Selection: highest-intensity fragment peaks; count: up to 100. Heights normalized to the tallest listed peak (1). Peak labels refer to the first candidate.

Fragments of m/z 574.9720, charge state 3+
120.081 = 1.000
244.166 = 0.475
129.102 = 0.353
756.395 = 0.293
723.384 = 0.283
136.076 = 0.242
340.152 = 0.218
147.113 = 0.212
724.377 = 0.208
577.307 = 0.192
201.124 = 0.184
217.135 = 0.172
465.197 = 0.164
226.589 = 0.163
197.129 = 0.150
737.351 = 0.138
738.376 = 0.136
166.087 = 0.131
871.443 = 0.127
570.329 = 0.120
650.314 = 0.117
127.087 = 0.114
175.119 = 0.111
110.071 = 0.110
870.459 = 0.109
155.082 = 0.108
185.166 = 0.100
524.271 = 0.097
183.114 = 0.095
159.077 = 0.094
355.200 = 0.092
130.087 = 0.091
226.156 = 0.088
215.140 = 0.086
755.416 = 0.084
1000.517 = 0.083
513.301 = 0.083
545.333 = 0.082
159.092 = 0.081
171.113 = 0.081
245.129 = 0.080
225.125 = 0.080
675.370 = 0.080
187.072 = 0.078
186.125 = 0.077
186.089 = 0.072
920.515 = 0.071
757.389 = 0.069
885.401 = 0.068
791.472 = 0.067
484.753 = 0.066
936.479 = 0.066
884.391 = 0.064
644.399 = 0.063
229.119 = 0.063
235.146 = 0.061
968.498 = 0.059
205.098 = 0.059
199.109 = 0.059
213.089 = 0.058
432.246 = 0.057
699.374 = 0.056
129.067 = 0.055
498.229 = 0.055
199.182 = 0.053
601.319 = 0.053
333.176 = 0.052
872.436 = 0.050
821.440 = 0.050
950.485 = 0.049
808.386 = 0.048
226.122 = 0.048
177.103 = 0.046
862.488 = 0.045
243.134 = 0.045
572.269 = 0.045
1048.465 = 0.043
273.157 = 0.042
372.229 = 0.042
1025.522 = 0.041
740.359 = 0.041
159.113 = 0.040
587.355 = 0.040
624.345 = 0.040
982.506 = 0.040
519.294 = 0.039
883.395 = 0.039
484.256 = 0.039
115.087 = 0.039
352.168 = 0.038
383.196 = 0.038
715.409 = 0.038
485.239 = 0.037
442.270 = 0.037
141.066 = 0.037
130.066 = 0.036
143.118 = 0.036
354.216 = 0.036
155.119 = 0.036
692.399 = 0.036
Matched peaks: 120.081 imm(F); 244.166 y2+; 129.102 y1-H2O+; 756.395 b8+; 723.384 y6+; 147.113 y1+; 738.376 b8-H2O+; 570.329 b6+; 870.459 y7+; 355.200 y3-NH3+; 130.087 y1-NH3+; 226.156 y2-H2O+; 1000.517 b10+; 513.301 b5+; 699.374 b7+; 950.485 y8-NH3+; 372.229 y3+; 740.359 b14++; 982.506 b10-H2O+; 519.294 y4+; 484.256 y8++; 352.168 internal-FFG; 442.270 b4+; 354.216 y3-H2O+
Proposed peptide: KLEAAGQ(deam)GPFFGFQPK (90%)
Modified residues: deamidation on Q7
Formula: C82H119N19O22
Theoretical neutral mass: 1721.8777 Da
Intensity explained: 38%
From protein: Light-harvesting complex-like protein OHP2, chloroplastic (OHP2, Q9FEC1)
Taxon: Arabidopsis thaliana
Residues the ladder does not order: K1-A4, F11-G12

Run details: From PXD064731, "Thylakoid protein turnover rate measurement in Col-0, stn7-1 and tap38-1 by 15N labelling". The analysed material came from Arabidopsis thaliana. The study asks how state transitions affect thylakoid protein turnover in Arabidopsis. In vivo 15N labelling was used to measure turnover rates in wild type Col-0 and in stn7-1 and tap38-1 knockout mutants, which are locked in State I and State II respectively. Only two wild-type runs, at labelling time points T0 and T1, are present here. Recorded for this sample: strain: Col-0; genotype: wild type; treatment: 15N metabolic labelling. Digestion: trypsin. Peptides were fragmented with HCD and the spectra were recorded on Orbitrap Exploris 240.